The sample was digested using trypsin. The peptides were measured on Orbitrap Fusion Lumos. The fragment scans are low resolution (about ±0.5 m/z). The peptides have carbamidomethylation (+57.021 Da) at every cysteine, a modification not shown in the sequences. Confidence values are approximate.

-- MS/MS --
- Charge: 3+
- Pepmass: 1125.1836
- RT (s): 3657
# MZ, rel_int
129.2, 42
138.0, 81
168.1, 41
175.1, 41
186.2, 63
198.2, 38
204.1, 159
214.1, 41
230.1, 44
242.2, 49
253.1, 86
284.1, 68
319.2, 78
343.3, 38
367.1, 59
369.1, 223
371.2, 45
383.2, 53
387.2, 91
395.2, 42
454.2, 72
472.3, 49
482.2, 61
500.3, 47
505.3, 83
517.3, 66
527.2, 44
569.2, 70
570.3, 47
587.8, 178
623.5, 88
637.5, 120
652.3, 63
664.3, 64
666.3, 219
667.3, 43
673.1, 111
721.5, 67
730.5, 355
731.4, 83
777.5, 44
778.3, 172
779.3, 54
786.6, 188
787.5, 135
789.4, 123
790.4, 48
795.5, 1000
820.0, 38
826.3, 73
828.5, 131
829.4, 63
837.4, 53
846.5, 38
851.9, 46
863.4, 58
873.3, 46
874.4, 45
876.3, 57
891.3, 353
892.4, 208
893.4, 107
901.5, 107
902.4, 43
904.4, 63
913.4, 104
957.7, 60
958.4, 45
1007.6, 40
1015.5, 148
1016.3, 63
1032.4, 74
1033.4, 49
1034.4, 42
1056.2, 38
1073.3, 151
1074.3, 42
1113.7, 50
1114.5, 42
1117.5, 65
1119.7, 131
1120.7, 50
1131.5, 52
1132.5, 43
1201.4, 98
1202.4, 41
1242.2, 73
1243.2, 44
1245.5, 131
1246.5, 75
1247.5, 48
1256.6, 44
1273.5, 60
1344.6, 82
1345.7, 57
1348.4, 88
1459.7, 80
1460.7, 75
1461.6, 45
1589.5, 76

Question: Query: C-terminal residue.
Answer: Lysine (K).

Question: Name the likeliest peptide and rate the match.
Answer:
- DHNCHNLPEGVADLTQIDVNVQDHFWDGK [99%]

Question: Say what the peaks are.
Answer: 186.2 y2-H2O, 204.1 y2, 253.1 b2 or y4++, 319.2 y3, 367.1 b3, 395.2 y6++, 505.3 y4, 527.2 b4, 587.8 b10++, 623.5 y10++, 637.5 b11++, 652.3 y5, 673.1 b12++ or y11++, 730.5 b13++ or y12++, 778.3 b6, 779.3 b6 iso1, 789.4 y6, 790.4 y6 iso1, 828.5 b15-H2O++ or y22+++, 837.4 b15++, 863.4 a7, 873.3 b7-H2O, 891.3 b7, 892.4 b7 iso1, 901.5 b16++ or y15++, 904.4 y7, 1015.5 y17++ or b18++, 1032.4 y8, 1033.4 y8 iso1, 1117.5 b9, 1131.5 y9, 1132.5 y9 iso1, 1242.2 y22++, 1245.5 y10, 1246.5 y10 iso1, 1273.5 b11, 1344.6 y11 or b12, 1459.7 y12, 1460.7 y12 iso1

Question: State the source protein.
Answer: Scrapie-responsive protein 1 (SCRG1, O75711), residues 35 to 63.

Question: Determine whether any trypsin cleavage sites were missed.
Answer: The peptide contains none.

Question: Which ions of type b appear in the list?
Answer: b3, b4, b6, b7, b9, b10, b11 and b15.